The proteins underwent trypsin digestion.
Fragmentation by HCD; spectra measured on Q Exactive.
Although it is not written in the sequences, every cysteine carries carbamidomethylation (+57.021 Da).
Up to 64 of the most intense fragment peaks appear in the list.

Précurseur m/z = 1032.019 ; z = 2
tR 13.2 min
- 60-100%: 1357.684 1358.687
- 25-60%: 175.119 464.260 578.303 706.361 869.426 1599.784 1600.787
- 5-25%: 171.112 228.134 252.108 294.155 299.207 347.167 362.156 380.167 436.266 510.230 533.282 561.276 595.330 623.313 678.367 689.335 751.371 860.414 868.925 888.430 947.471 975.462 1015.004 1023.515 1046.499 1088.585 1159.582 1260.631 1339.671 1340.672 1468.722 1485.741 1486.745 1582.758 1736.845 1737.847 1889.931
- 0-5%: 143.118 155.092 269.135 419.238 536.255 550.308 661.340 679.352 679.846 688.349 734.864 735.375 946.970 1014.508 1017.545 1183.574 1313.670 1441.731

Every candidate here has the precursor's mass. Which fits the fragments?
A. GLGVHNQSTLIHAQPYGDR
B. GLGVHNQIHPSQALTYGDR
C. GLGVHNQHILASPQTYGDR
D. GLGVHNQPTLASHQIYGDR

Candidate D, GLGVHNQPTLASHQIYGDR.

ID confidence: 0.90
Interpreted peaks: 143.118 a2, 171.112 b2, 175.119 y1, 228.134 b3, 252.108 int. HN, 294.155 int. GVH, 347.167 y3, 380.167 int. HNQ, 436.266 a5, 464.260 b5, 510.230 y4, 550.308 a6, 561.276 b6-NH3, 578.303 b6, 623.313 y5, 678.367 a7, 679.352 y12^2+, 688.349 b7-H2O, 689.335 b7-NH3, 706.361 b7, 734.864 y13-NH3^2+, 751.371 y6, 860.414 y15-NH3^2+, 868.925 y15^2+, 869.426 y15^2+ M+1, 888.430 y7, 946.970 y17^2+, 947.471 y17^2+ M+1, 975.462 y8, 1017.545 b10, 1023.515 prec-NH3^2+, 1046.499 y9, 1088.585 b11, 1159.582 y10, 1260.631 y11, 1339.671 y12-H2O, 1340.672 y12-H2O M+1, 1357.684 y12, 1358.687 y12 M+1, 1468.722 y13-NH3, 1485.741 y13, 1486.745 y13 M+1, 1582.758 y14-NH3, 1599.784 y14, 1600.787 y14 M+1, 1736.845 y15, 1737.847 y15 M+1